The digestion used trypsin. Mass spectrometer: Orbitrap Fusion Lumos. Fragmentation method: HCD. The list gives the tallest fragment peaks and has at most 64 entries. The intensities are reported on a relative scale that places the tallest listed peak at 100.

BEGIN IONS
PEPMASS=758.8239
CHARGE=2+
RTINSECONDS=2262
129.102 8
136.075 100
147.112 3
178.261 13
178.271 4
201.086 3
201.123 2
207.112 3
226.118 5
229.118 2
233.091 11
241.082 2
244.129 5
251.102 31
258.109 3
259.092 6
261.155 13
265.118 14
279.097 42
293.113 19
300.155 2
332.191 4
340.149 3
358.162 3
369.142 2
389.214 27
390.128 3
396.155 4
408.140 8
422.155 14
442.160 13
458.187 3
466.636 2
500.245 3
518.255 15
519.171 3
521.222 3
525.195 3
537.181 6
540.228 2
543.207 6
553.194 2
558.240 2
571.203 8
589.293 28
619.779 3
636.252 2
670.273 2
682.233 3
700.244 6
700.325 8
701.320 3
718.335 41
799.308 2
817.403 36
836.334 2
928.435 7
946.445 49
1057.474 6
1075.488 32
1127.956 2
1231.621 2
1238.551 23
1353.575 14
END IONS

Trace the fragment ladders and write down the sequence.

The uncharged mass of the precursor at m/z 758.8239 (2+) is 1515.633 Da.

The y ladder begins at 19.018 (water plus a proton) and is read from the C-terminus:
y1 147.112: +128.094 = K
y2 261.155: +114.043 = N
y3 332.191: +71.036 = A
y4 389.214: +57.023 = G
y5 518.255: +129.041 = E
y6 589.293: +71.038 = A
y7 718.335: +129.042 = E
y8 817.403: +99.068 = V
y9 946.445: +129.042 = E
y10 1075.488: +129.043 = E
y11 1238.551: +163.063 = Y
y12 1353.575: +115.024 = D
Step from the last y ion to MH+: 163.07 = Y

b-ion series, N-terminus onward, starting at 1.007 (a proton):
b2 279.097: +278.090 = a gap consistent with D + Y, or F + M, or M + M(+15.99)
b3 442.160: +163.063 = Y
b4 571.203: +129.043 = E
b5 700.244: +129.041 = E
b6 799.308: +99.064 = V

The spectrum matches YDYEEVEAEGANK, whose calculated mass is 1515.637 Da.

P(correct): 0.99
Fragment annotation: {"129.102": "y1-H2O+", "136.075": "immonium Y", "147.112": "y1+", "201.086": "internal EA", "201.123": "internal EV-CO", "229.118": "internal EV", "241.082": "internal EE-H2O", "244.129": "y2-NH3+", "251.102": "a2+", "258.109": "internal AEG", "259.092": "internal EE", "261.155": "y2+", "265.118": "internal YE-CO", "279.097": "b2+", "293.113": "internal YE", "300.155": "internal VEA", "332.191": "y3+", "340.149": "internal EEV-H2O", "358.162": "internal EEV", "389.214": "y4+", "390.128": "internal DYE-H2O", "408.140": "internal DYE", "422.155": "internal YEE", "442.160": "b3+", "500.245": "y5-H2O+", "518.255": "y5+", "521.222": "internal YEEV", "537.181": "internal DYEE", "543.207": "a4+", "553.194": "b4-H2O+", "571.203": "b4+", "589.293": "y6+", "619.779": "y11++", "682.233": "b5-H2O+", "700.244": "b5+", "700.325": "y7-H2O+", "718.335": "y7+", "799.308": "b6+", "817.403": "y8+", "928.435": "y9-H2O+", "946.445": "y9+", "1057.474": "y10-H2O+", "1075.488": "y10+", "1238.551": "y11+", "1353.575": "y12+"}